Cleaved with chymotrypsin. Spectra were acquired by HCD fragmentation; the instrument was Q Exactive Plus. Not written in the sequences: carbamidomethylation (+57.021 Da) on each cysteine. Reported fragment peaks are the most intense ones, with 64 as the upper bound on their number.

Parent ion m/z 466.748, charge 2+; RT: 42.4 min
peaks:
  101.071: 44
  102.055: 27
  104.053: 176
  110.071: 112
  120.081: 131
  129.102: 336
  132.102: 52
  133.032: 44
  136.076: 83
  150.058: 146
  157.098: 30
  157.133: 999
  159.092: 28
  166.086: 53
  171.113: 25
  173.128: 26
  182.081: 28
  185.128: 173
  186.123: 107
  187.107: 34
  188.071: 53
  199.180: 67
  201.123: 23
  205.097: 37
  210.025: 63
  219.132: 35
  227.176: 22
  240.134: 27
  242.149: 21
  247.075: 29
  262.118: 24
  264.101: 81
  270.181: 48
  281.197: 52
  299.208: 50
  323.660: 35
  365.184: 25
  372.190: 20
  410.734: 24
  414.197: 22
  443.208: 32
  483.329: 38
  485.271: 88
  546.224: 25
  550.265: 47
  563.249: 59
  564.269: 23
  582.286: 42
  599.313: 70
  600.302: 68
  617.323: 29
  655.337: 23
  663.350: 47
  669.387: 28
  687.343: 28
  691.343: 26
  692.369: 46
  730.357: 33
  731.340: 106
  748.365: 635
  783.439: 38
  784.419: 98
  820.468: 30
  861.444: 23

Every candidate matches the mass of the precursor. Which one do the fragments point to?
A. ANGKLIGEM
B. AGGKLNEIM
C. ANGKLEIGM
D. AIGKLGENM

Chosen: D (AIGKLGENM). Matched b and y ion counts: 3 for A, 3 for B, 3 for C and 11 for D.

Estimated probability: 0.98
Fragment annotation:
* 102.055 = imm. E
* 104.053 = imm. M
* 150.058 = y1+
* 157.133 = a2+
* 171.113 = int. IG
* 185.128 = b2+
* 186.123 = int. GK
* 242.149 = b3+
* 247.075 = y2-NH3+
* 264.101 = y2+
* 299.208 = int. IGK
* 414.197 = int. LGEN
* 483.329 = b5+
* 546.224 = y5-NH3+
* 563.249 = y5+
* 669.387 = b7+
* 691.343 = y6+
* 730.357 = y7-H2O+
* 731.340 = y7-NH3+
* 748.365 = y7+
* 783.439 = b8+
* 861.444 = y8+